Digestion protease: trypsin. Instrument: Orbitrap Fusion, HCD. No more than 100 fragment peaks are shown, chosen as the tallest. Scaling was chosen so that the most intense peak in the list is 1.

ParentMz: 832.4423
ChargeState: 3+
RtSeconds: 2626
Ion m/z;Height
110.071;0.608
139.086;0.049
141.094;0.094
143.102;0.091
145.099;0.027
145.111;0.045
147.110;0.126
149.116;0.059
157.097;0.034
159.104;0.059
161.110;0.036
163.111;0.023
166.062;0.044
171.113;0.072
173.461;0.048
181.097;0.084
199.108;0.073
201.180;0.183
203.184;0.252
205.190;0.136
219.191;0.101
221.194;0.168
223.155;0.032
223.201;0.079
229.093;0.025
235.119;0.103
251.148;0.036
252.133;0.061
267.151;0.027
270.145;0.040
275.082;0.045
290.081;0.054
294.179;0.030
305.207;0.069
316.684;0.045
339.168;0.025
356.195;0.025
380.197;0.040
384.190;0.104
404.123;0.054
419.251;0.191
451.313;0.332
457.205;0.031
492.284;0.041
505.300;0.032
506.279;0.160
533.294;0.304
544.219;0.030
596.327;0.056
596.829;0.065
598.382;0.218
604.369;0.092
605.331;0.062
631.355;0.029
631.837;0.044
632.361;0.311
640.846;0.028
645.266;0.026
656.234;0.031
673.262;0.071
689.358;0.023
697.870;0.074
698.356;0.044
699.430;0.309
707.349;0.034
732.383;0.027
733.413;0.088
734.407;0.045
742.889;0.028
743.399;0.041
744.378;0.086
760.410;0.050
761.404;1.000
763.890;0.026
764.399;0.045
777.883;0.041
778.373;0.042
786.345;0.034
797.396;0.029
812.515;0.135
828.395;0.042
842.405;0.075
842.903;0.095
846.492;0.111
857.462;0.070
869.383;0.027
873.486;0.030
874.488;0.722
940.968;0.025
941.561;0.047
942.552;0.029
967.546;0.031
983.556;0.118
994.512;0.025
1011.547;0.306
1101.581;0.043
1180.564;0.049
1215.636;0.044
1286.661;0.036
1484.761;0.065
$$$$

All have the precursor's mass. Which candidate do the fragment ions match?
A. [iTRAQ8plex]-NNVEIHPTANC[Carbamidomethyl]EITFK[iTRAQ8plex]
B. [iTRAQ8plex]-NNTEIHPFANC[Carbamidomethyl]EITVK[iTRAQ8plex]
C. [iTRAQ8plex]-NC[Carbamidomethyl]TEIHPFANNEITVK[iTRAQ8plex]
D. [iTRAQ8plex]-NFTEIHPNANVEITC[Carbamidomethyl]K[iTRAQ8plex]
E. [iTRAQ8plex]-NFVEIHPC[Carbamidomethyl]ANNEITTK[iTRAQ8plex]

Which one? A, [iTRAQ8plex]-NNVEIHPTANC[Carbamidomethyl]EITFK[iTRAQ8plex]. The b and y ions that match come to 22 for A, 3 for B, 2 for C, 2 for D and 3 for E.

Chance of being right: 99%
Peak assignments: Imm-H (110.071); int(PT-CO) (171.113); int(PT-H2O) (181.097); int(PT) (199.108); int(IH-CO) (223.155); int(HP) (235.119); int(IH) (251.148); int(PTA-H2O) (252.133); int(PTA) (270.145); int(C[Carbamidomethyl]E) (290.081); int(NC[Carbamidomethyl]E) (404.123); b1 (419.251); y1 (451.313); a2 (505.300); b6++ (506.279); b2 (533.294); int(PTANC[Carbamidomethyl]) (544.219); b8-H2O++ (596.327); b8-H2O++ M+1 (596.829); y2 (598.382); a3 (604.369); b8++ (605.331); b9-H2O++ (631.837); b3 (632.361); b9++ (640.846); b10-NH3++ (689.358); b10++ (697.870); y3 (699.430); a4 (733.413); y10++ (742.889); b4-H2O (743.399); b4-NH3 (744.378); b4 (761.404); b11++ (777.883); y4 (812.515); b12++ (842.405); b12++ M+1 (842.903); a5 (846.492); b5-NH3 (857.462); b5 (874.488); b14-NH3++ (940.968); y5 (941.561); a6 (983.556); b6-NH3 (994.512); b6 (1011.547); y6 (1101.581); y7 (1215.636); y8 (1286.661); y10 (1484.761)